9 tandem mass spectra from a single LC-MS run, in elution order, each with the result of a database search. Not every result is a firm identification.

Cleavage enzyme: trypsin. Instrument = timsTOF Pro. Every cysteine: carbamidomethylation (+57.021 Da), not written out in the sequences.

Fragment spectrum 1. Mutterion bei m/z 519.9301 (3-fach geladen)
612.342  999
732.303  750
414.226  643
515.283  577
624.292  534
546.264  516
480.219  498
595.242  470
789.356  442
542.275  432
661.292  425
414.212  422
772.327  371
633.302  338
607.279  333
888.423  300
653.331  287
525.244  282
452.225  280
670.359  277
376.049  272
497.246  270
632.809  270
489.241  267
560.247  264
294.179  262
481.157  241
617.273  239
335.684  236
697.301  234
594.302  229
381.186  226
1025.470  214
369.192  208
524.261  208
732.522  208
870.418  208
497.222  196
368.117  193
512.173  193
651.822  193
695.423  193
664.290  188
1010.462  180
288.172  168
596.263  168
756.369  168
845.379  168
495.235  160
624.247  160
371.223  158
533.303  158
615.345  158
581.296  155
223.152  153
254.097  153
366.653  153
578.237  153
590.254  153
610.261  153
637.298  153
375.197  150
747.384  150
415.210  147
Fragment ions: y2 +FK 294.179, y4 +HD 546.264, y5 +D 661.292, y6 +Q 789.356, y7 +V 888.423, y8 +H 1025.470, b4 533.303, b5 +H 670.359, b5(2+) 335.684, b10(2+) 632.809, y6-17 772.327, y7-18 870.418, b5-17 653.331, b10-17(2+) 624.292, int(DHD) 368.117, int(YLH) 414.212, int(HVQD) 480.219
First choice: KQYLHVQDHDFK, 99%
PTMs: none
Calculated monoisotopic mass: 1556.7736 Da
Mass error: -3.3 ppm
Share of listed intensity explained: 32%
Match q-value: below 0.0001

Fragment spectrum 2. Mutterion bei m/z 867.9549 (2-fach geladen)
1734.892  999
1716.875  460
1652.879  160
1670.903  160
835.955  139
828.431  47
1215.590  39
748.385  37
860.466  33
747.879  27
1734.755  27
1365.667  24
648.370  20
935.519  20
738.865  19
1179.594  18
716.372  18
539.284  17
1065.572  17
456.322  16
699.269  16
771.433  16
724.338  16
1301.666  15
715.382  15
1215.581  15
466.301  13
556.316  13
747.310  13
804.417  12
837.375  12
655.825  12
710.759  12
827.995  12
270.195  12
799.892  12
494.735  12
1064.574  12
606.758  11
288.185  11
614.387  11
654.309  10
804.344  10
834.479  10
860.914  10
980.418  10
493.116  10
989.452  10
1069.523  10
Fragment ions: y5 648.370, y7 +SV 834.479, y8 +T 935.519, y9 +E 1064.574, y10 +D 1179.594, y12 +GE 1365.667, b5 556.316, b9(2+) 494.735, b11 +VQ 1215.581, y4-64 456.322, y12-64 1301.666, y13-17(2+) 738.865, b5-17 539.284, b6-17 654.309, b10-18 1069.523, b12-18(2+) 655.825, precursor-64(2+) 835.955, precursor 1734.892
First choice: QLKGEDETSVQLIM[+15.9949]K, 90%
PTMs: oxidation on M14
Calculated monoisotopic mass: 1733.8870 Da
Mass error: +4.8 ppm
Share of listed intensity explained: 52%
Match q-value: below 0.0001

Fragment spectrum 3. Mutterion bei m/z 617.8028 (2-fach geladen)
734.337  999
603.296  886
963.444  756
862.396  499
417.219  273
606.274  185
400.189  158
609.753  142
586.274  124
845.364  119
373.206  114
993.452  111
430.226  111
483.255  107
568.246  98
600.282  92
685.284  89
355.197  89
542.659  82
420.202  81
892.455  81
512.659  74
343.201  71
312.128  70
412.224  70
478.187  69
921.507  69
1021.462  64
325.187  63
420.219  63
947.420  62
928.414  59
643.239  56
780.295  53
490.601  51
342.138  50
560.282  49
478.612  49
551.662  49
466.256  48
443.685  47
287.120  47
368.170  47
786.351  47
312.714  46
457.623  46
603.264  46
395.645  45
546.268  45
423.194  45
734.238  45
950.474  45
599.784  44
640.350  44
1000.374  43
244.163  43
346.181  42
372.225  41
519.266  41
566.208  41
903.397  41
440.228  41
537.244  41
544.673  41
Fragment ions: y3 +NGR 346.181, y4 +A 417.219, y5 +W 603.296, y6 +M 734.337, y7 +Q 862.396, y8 +T 963.444, b4 373.206, y4-17 400.189, y5-17 586.274, y7-17 845.364, b4-18 355.197, b5-18 483.255, a3 244.163
First choice: TGLTQMWANGR, 99%
PTMs: none
Calculated monoisotopic mass: 1233.5924 Da
Mass error: -1.1 ppm
Share of listed intensity explained: 57%
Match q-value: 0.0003

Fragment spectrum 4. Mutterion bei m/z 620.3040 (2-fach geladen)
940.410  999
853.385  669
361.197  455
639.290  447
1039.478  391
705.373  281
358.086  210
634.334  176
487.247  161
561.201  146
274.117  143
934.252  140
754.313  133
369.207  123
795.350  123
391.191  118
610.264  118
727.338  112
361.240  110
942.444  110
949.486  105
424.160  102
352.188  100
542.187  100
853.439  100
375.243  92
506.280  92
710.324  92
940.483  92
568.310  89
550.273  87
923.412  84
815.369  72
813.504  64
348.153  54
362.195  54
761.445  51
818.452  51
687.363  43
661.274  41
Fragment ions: y2 +WR 361.197, y4 +YD 639.290, y5 +D 754.313, y6 +V 853.385, y7 +S 940.410, y8 +V 1039.478, b4-18 369.207
First choice: SIVSVDYDWR, 99%
PTMs: none
Calculated monoisotopic mass: 1238.5932 Da
Mass error: +0.2 ppm
Share of listed intensity explained: 48%
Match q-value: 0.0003
Probably co-isolated: EYMIAMQSLR (2+), giving y5 634.334, y6 705.373, y7 818.452, y8 949.486

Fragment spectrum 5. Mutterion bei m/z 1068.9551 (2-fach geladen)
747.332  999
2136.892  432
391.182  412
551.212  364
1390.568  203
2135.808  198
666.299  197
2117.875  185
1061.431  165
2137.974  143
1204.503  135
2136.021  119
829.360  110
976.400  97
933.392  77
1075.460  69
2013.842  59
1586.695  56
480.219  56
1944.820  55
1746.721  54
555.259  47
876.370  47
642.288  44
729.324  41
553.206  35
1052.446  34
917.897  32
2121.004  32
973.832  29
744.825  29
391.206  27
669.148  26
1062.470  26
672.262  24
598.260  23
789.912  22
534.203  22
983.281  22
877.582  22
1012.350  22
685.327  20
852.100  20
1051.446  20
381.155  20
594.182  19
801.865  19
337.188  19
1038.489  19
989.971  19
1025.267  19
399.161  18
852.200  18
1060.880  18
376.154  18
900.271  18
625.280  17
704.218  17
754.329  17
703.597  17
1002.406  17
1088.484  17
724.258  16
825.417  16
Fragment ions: y4 391.182, y5 +C 551.212, y7 +PV 747.332, y8 +E 876.370, y9 +G 933.392, b3 +HNE 381.155, b4 +V 480.219, b5 +W 666.299, b6 +Y 829.360, b7 +M[+15.9949] 976.400, b8 +V 1075.460, b9 +E 1204.503, b11 +GE 1390.568, b13 +PV 1586.695, b14 +C 1746.721, b16 +PT 1944.820, y7-18 729.324, b17-18 2013.842, precursor 2136.892, int(M[+15.9949]VE) 376.154, int(PVCPT) 555.259, int(PVCPTS) 642.288
First choice: HNEVWYM[+15.9949]VEGEPVCPTSS, 99%
PTMs: oxidation on M7
Calculated monoisotopic mass: 2135.8928 Da
Mass error: +1.3 ppm
Share of listed intensity explained: 69%
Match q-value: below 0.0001

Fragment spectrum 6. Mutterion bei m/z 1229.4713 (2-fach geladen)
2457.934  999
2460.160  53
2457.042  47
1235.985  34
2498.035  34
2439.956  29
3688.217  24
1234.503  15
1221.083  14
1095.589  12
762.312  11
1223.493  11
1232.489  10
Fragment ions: y6 762.312, precursor 2457.934
First choice: WGMGICAELCSNDSDCPNDEK, 60%

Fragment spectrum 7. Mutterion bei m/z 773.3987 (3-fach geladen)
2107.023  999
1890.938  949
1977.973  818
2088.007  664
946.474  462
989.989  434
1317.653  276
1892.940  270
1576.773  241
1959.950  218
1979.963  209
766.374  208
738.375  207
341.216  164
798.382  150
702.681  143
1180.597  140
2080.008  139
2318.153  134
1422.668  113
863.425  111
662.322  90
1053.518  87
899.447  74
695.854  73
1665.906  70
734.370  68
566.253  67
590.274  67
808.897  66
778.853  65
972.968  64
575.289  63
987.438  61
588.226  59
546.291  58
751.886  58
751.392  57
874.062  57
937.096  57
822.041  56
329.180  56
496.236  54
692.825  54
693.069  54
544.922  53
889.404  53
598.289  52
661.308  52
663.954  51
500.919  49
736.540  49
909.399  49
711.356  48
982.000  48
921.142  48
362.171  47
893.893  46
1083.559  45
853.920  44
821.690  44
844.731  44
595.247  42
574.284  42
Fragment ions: y4 566.253, y6 +TV 766.374, y9 +FAV 1083.559, y10 +P 1180.597, y11 +H 1317.653, y13(2+) +LA 751.392, y16 +PEY 1890.938, y17 +S 1977.973, y18(2+) +Q 1053.518, y18(3+) 702.681, b3 +VLQ 341.216, y17-18 1959.950, y18-18 2088.007, int(LQS) 329.180, int(PEYLA) 574.284
First choice: VLQSPEYLAHPFAVTVFEDR, 90%
PTMs: none
Calculated monoisotopic mass: 2317.1743 Da
Mass error: -0.0 ppm
Share of listed intensity explained: 41%
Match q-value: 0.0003

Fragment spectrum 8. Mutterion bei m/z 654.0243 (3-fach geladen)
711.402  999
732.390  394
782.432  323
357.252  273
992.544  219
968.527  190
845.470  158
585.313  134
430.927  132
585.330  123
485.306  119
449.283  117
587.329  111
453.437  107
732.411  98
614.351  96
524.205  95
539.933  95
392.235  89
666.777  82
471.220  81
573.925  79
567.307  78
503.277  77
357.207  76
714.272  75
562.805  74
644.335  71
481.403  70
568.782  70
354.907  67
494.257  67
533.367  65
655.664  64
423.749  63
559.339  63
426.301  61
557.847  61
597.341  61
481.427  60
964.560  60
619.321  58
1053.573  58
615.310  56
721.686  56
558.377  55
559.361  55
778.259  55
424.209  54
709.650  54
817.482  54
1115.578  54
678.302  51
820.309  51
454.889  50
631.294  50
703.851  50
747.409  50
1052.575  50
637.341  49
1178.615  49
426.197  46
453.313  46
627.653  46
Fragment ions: y3 +PLK 357.252, y5 +GA 485.306, y6 +E 614.351, y7 +P 711.402, y8 +A 782.432, y9 +W 968.527, y10 +F 1115.578, b5 585.330, b6 +F 732.390, b7 +I 845.470, b8 +F 992.544, b9 +W 1178.615, b5-18 567.307, a7 817.482
First choice: KEDLVFIFWAPEGAPLK, 99%
PTMs: none
Calculated monoisotopic mass: 1959.0506 Da
Mass error: +0.2 ppm
Share of listed intensity explained: 47%
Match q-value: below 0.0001

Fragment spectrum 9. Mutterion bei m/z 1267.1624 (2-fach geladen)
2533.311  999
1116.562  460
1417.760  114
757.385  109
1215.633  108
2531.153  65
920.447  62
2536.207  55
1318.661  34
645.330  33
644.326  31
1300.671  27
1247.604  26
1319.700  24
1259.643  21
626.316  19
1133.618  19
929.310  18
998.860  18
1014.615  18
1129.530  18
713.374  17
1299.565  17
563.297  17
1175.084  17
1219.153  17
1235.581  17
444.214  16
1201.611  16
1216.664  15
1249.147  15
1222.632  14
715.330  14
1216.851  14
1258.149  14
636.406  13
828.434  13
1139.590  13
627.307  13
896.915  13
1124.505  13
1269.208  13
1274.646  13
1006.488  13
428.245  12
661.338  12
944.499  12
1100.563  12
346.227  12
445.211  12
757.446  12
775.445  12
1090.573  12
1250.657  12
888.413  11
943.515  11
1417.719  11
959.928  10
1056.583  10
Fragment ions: y7 757.385, y8 +Y 920.447, y10 +PV 1116.562, y11 +V 1215.633, b4 428.245, b6 +DT 644.326, b13 1417.760, b6-18 626.316, b6-17 627.307, b10-18 1100.563, b11-18 1201.611, b12-18 1300.671, precursor-18(2+) 1258.149, precursor 2533.311
First choice: NLLSDTPYTITVVPVYPEGEGLR, 90%
PTMs: none
Calculated monoisotopic mass: 2532.3112 Da
Mass error: -0.4 ppm
Share of listed intensity explained: 72%
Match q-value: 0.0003